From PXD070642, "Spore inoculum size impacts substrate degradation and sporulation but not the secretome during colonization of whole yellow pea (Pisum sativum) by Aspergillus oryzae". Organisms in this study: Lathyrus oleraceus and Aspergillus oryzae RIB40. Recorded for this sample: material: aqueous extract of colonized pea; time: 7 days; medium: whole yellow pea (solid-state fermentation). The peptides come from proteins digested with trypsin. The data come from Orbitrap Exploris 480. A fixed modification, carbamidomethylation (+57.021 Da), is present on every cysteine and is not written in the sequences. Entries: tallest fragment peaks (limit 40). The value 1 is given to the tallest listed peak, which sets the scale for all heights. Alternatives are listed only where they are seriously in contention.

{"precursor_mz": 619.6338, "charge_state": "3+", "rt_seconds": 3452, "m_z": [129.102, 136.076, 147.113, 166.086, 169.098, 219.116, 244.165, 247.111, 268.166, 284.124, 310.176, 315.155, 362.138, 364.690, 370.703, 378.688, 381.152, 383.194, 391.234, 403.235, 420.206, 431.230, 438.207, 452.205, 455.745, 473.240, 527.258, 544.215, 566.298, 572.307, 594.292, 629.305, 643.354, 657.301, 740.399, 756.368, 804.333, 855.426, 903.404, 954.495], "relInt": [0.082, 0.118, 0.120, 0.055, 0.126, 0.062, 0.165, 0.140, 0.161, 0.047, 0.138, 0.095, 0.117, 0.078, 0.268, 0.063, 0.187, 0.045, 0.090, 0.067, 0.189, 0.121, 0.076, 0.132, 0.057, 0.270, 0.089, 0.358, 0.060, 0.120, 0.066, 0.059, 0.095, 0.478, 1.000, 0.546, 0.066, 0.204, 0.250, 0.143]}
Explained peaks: 740.399 (y6+), 756.368 (b6+), 657.301 (b5+), 544.215 (b4+), 473.240 (y3+), 370.703 (y6++), 903.404 (b7+), 855.426 (y7+), 381.152 (b3+), 268.166 (internal PAV), 954.495 (y8+), 247.111 (internal VM[Oxidation]), 310.176 (y2+), 452.205 (b7++), 169.098 (internal PA), 431.230 (internal PAVY), 147.113 (y1+), 572.307 (y4+), 136.076 (immonium Y), 362.138 (internal M[Oxidation]VD), 129.102 (y1-H2O+), 594.292 (internal PAVYY), 378.688 (b6++), 219.116 (internal VM[Oxidation]-CO), 629.305 (a5+), 284.124 (internal DPA), 383.194 (internal VDPA)
Assignment: DQHYIVM[Oxidation]VDPAVYYK
Estimated probability: 99%
Close rivals: nothing close
Mods: oxidation on M7; Molecular formula: C86H125N19O25S; Theoretical neutral mass: 1855.8815 Da; Precursor error: -1.0 ppm; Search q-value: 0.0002; Protein: DNA, SC038 (AO090038000471, Q2U2F8)